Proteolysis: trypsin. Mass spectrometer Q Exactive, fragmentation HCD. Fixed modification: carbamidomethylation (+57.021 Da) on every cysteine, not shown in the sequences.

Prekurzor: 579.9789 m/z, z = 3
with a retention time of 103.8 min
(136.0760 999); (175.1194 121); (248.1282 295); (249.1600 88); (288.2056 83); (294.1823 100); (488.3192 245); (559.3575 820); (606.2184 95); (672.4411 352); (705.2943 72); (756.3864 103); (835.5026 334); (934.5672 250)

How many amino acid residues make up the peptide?
It contains 15 residues.

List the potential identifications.
TNDQM[+15.9949]VVVYLASLIR
Conf.: 0.99

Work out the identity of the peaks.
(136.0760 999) imm(Y); (175.1194 121) y1; (248.1282 295) ?; (249.1600 88) ?; (288.2056 83) y2; (294.1823 100) ?; (488.3192 245) y4; (559.3575 820) y5; (606.2184 95) b5; (672.4411 352) y6; (705.2943 72) b6; (756.3864 103) ?; (835.5026 334) y7; (934.5672 250) y8